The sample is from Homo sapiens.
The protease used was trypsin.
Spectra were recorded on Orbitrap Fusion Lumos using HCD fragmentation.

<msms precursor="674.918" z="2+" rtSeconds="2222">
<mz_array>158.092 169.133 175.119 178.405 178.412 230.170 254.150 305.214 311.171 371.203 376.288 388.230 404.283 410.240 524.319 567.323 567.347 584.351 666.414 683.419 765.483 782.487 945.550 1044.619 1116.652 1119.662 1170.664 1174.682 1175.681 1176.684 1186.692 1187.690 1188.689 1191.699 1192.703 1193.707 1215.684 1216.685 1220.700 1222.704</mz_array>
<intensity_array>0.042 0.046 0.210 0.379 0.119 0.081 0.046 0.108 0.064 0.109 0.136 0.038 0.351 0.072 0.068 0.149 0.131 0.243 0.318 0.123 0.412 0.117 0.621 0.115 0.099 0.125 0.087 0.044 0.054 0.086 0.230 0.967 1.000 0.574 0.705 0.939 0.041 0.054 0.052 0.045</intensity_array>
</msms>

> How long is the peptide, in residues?
The peptide has 10 residues.

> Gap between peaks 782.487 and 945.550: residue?
The difference is 163.063, which corresponds to tyrosine (Y), residue mass 163.063.

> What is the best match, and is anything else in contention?
(tmtpro)-VYVVPVGGVR, probability 0.99

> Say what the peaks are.
  945.550 y9
  765.483 b4
  404.283 b1
  666.414 b3
  584.351 y6
  175.119 y1
  567.323 y6-17
  376.288 a1
  567.347 b2
  683.419 y7
  782.487 y8
  371.203 y4-17
  305.214 cleaved tag
  410.240 internal-PVGGV
  311.171 internal-PVGG
  254.150 internal-PVG
  158.092 y1-17
  388.230 y4

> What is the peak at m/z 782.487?
m/z 782.487 corresponds to y8, i.e. the last 8 residues (VVPVGGVR), charge 1+.